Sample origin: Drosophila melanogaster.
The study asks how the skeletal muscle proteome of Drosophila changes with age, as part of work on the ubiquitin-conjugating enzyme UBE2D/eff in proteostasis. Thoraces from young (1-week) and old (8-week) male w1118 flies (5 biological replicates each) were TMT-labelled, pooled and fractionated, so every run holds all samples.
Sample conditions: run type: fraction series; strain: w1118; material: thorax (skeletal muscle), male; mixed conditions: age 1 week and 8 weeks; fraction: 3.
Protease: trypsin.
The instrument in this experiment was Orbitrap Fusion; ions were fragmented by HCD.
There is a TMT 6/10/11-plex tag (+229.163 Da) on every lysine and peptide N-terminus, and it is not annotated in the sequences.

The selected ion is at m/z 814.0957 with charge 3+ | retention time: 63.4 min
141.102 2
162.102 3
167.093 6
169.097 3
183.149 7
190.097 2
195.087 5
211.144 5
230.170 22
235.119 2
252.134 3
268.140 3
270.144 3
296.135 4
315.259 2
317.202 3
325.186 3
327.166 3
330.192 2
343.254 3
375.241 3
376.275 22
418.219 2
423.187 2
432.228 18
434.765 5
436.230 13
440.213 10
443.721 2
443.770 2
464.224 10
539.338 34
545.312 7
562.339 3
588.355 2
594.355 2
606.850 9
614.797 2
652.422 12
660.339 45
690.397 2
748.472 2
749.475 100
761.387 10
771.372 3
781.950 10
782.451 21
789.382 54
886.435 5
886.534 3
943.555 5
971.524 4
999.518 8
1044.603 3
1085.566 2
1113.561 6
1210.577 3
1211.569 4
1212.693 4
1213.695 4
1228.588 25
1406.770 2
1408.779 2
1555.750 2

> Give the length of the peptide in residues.
Length: 18 residues.

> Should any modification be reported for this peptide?
No, nothing to report.

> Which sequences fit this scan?
SDLDEPLNDPATGHPIYK
Est. probability: 99%

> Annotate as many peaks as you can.
376.275,y1
539.338,y2
652.422,y3
749.475,y4
375.241,y4^2
886.534,y5
443.770,y5^2
943.555,y6
1044.603,y7
1212.693,y9
606.850,y9^2
317.202,b1
432.228,b2
545.312,b3
660.339,b4
789.382,b5
886.435,b6
999.518,b7
1113.561,b8
1228.588,b9
771.372,b5-18
1210.577,b9-18
1211.569,b9-17
761.387,a5
971.524,a7
1085.566,a8
141.102,int PA-28
167.093,int GH-28
169.097,int PA
183.149,int PL-28
195.087,int GH
211.144,int PL
235.119,int HP
252.134,int PAT-18
270.144,int PAT
296.135,int TGH
325.186,int PLN
327.166,int PATG
440.213,int PLND
464.224,int PATGH
230.170,cleaved tag
1213.695,y9 M+1